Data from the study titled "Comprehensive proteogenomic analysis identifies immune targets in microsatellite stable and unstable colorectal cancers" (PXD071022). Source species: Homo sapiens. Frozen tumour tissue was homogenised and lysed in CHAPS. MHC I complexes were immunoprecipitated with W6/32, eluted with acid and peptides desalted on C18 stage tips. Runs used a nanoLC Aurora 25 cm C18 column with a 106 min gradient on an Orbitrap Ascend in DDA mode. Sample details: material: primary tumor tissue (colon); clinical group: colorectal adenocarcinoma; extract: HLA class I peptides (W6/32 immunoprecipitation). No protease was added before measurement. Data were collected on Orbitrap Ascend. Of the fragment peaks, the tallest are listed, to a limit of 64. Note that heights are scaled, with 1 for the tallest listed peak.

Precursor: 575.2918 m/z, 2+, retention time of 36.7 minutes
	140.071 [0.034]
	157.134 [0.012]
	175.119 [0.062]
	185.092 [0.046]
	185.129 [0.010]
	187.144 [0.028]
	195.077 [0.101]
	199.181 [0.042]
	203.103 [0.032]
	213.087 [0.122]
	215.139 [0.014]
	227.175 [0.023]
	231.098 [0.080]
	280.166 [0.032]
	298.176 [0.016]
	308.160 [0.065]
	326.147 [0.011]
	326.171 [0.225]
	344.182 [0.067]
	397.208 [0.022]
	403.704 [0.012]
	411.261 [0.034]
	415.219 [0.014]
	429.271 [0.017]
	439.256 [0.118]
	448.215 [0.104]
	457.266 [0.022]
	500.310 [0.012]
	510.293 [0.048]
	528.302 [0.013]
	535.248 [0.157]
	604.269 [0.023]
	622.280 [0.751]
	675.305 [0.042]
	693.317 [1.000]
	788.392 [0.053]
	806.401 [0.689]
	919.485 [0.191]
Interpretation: ETILASSGTDR - 99%
Molecular formula: C46H80N14O20 | Calculated mass: 1148.5673 Da | Share of listed intensity explained: 91% | Backbone bonds with an ion: 7 of 10 | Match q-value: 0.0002 | Measured neutral mass: 1148.569 Da | Order not fixed by the main ion series: E1-T2, G8-D10
Peak identities: y1 (175.119), y4 (448.215), y5 (535.248), y6 (622.280), y7 (693.317), y8 (806.401), y8^2 (403.704), y9 (919.485), b2 (231.098), b3 (344.182), b4 (457.266), b5 (528.302), y6-18 (604.269), y7-18 (675.305), y8-18 (788.392), b2-18 (213.087), b3-18 (326.171), b4-18 (439.256), b5-18 (510.293), a2 (203.103), a4 (429.271), a5 (500.310), int(LA-28) (157.134), int(LA) (185.129), int(TI-28) (187.144), int(IL-28) (199.181), int(TI) (215.139), int(IL) (227.175)